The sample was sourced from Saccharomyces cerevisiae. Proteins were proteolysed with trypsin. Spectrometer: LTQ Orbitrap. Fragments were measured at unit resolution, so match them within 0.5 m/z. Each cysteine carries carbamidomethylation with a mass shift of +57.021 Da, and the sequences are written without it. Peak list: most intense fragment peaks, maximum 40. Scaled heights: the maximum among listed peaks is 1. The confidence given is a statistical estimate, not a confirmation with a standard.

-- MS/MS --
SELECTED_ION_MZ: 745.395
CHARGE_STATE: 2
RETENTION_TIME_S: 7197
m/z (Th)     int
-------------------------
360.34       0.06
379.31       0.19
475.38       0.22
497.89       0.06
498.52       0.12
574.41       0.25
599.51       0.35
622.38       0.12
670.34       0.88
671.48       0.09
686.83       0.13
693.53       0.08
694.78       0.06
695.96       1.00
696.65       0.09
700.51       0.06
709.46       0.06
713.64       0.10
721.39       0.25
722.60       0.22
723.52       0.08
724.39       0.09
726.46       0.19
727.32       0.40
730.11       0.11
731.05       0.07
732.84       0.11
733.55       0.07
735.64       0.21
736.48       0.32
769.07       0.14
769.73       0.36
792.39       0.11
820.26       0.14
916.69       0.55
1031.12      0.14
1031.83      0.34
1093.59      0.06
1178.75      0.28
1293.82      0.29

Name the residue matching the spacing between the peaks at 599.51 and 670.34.
Here the gap is 70.83, a match for alanine (A) with its residue mass of 71.04.

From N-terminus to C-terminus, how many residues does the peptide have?
A total of 13 residues.

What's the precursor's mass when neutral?
1488.775 Da, where the mass equals 2 times (m/z − 1.00728).

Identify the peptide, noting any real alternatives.
VPDFDFVATLFGR[+6.0201] - secure, 99%

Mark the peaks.
498.52 -> y4; 599.51 -> y5; 670.34 -> y6; 769.73 -> y7; 916.69 -> y8; 1031.83 -> y9; 1178.75 -> y10; 1293.82 -> y11; 695.96 -> y12 2+; 574.41 -> b5; 721.39 -> b6; 693.53 -> a6; 736.48 -> parent-H2O 2+; 671.48 -> y6 isotope

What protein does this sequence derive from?
Tricalbin-1 (TCB1, Q12466), residues 323 to 335.

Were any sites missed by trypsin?
Zero.

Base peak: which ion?
Ion: y12 2+. m/z: 695.96. Corresponds to the last 12 residues (PDFDFVATLFGR), charge 2+.

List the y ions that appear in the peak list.
y4, y5, y6, y7, y8, y9, y10, y11 and y12.